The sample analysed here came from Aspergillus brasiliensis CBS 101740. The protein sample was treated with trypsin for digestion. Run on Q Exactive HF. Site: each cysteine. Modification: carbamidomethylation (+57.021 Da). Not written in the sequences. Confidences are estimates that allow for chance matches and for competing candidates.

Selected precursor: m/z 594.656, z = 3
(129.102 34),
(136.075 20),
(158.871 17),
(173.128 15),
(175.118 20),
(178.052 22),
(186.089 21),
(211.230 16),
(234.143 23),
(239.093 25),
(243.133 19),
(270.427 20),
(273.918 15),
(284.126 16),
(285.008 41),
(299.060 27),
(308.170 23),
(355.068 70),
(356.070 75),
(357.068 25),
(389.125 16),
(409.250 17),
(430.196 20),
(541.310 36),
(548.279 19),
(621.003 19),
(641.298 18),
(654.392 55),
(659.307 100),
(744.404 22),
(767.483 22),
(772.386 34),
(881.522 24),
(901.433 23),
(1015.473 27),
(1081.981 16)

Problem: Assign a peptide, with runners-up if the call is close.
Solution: SRADTQIENLLGHLSK
Probability: 99%

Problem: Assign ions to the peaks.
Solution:
mz,ion
234.14,y2
541.31,y5
654.39,y6
767.48,y7
881.52,y8
430.20,b4
659.31,b6
772.39,b7
901.43,b8
1015.47,b9
129.10,y1-H2O
641.30,b6-H2O
308.17,int LGH

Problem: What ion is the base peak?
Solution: The ion observed at m/z 659.307 is b6. It represents the first 6 residues (SRADTQ), charge 1+.

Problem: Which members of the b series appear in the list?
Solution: b4, b6, b7, b8 and b9.